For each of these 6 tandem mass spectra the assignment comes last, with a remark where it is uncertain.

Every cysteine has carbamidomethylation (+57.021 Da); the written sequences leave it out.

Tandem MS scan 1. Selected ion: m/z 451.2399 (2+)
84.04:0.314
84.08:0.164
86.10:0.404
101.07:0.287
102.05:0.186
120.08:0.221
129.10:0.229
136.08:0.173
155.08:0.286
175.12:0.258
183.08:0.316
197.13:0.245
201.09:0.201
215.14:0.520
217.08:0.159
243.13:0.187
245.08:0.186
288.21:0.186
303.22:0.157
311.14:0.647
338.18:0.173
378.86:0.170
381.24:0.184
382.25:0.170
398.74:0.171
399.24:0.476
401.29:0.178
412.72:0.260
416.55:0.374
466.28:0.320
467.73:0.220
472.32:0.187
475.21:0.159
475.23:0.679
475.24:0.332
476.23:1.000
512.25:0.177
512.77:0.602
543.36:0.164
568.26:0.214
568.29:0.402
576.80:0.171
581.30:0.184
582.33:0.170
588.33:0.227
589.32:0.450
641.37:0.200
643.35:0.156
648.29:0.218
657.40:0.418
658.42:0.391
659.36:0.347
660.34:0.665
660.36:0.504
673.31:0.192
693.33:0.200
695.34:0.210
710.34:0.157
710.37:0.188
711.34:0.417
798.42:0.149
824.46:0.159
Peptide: DENAALIR
Posterior probability: 90%
Intensity explained: 16%; Bonds covered: 6 of 7; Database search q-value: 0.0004; Neutral mass: 900.465 Da
Ion assignments: 175.12 y1, 288.21 y2, 401.29 y3, 472.32 y4, 543.36 y5, 657.40 y6, 245.08 b2, 710.34 b7-NH3, 217.08 a2, 84.04 immonium E-H2O, 86.10 immonium L/I, 102.05 immonium E

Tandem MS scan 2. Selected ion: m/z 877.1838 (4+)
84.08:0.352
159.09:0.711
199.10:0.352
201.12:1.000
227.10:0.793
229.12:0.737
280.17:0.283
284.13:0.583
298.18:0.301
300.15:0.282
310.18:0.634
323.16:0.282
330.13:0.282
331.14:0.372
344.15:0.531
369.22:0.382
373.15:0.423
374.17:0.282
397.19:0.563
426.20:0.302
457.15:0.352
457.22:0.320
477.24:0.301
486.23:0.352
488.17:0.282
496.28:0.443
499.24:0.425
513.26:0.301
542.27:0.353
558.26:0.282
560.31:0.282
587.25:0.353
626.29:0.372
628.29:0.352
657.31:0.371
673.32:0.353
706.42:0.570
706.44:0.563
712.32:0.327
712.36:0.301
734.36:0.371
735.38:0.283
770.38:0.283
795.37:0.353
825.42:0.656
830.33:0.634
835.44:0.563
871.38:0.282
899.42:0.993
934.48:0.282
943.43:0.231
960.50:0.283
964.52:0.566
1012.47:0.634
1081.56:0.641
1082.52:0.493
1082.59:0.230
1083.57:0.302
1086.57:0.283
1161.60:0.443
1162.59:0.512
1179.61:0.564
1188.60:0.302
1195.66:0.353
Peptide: VDGWEQDLSVPEFPEGLEWLNTEEPISVYK
Posterior probability: 90%
Intensity explained: 15%; Bonds covered: 8 of 29; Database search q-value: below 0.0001; Neutral mass: 3504.706 Da
Ion assignments: 310.18 y2, 496.28 y4, 706.42 y6, 835.44 y7, 1179.61 y10, 587.25 b5, 830.33 b7, 943.43 b8

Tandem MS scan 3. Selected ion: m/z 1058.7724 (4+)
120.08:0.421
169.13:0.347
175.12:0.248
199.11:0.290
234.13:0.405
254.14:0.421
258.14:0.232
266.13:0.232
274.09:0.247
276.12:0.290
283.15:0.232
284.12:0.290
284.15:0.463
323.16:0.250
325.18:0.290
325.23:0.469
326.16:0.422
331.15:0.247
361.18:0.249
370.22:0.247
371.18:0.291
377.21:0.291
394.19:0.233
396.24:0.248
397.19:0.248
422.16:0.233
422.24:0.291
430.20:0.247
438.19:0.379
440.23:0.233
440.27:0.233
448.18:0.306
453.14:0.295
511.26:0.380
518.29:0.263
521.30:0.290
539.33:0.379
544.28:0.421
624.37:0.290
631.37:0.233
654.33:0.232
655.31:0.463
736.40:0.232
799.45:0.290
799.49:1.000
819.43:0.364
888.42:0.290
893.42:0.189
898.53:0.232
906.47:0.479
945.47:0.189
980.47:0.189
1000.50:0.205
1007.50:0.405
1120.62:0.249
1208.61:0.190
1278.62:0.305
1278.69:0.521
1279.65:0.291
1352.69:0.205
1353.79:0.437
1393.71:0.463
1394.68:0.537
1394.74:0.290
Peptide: [Gln->pyro-Glu]-QATLNPASLQWNSLSDADLHSAGILPSCAHCCAAVETGLL
Posterior probability: 60%
Neutral mass: 4231.060 Da
Ion assignments: 631.37 y6, 284.12 b3, 511.26 b5, 1007.50 b10, 1394.68 b13

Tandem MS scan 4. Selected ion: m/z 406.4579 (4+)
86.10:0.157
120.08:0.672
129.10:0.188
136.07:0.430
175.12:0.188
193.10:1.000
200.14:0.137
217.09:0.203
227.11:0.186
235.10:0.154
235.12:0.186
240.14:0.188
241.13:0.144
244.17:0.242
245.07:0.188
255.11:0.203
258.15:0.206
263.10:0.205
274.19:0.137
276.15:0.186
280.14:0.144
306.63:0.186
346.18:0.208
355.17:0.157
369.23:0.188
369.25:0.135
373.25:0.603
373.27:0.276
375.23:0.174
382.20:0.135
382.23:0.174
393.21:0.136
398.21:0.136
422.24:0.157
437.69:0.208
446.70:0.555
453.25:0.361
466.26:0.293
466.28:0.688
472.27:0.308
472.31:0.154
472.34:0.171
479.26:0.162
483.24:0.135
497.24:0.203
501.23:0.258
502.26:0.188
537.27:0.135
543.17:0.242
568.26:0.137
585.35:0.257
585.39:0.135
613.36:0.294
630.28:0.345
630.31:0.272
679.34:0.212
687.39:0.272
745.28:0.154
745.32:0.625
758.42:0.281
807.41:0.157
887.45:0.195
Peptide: GEPAAAAAPEAGASPVEK
Posterior probability: 90%
Intensity explained: 11%; Bonds covered: 6 of 17; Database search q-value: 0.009; Neutral mass: 1621.802 Da
Ion assignments: 375.23 y3, 472.27 y4, 758.42 y8, 887.45 y9, 497.24 b6, 568.26 b7, 129.10 y1-H2O, 258.15 y2-H2O

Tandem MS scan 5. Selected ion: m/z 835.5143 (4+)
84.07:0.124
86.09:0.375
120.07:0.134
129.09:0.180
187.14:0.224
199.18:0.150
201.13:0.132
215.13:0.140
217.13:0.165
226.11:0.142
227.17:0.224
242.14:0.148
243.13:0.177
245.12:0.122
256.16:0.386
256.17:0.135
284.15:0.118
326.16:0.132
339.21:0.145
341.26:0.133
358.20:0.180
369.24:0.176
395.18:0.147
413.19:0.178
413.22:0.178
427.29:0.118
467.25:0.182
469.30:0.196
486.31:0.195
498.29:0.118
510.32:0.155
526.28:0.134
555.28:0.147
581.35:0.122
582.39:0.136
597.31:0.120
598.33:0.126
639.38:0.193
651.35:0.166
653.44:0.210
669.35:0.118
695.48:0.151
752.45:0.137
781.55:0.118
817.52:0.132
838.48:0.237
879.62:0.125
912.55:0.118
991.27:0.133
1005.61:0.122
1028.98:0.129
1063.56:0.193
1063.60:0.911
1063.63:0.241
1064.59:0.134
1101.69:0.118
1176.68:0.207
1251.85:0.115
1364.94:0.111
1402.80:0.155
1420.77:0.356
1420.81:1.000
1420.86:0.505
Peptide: AALLETLSLLLAKVGIALKPFLPQLQTTFTK
Posterior probability: 90%
Intensity explained: 25%; Bonds covered: 8 of 30; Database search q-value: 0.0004; Neutral mass: 3338.028 Da
Ion assignments: 838.48 y7, 1063.60 y9, 1176.68 y10, 1420.77 y12, 256.16 b3, 369.24 b4, 498.29 b5, 912.55 b9, 1402.80 y12-H2O, 341.26 a4, 427.29 internal-LSLL, 486.31 internal-LKPF

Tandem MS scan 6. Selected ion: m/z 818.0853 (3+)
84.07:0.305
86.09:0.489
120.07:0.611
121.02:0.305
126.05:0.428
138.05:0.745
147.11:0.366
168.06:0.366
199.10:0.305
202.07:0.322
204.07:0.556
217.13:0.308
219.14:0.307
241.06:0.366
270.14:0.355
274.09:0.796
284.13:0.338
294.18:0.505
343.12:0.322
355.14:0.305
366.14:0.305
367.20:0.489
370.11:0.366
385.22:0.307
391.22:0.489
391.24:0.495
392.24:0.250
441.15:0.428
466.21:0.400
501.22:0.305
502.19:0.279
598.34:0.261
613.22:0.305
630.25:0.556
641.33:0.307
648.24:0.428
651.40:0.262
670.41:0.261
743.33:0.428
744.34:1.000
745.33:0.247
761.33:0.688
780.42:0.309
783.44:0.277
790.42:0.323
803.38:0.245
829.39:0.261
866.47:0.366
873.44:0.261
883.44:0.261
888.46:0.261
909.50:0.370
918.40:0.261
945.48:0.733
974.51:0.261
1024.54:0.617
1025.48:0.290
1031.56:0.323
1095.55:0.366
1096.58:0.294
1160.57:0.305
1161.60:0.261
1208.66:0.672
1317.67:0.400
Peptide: NSSETEIPTVSVLADEEFLPFK
Posterior probability: 60%
Neutral mass: 2451.234 Da
Ion assignments: 294.18 y2, 780.42 y6, 648.24 b6, 761.33 b7, 1160.57 y21-H2O++

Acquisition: organism=Homo sapiens. The protease used was trypsin. Instrument | TripleTOF 5600.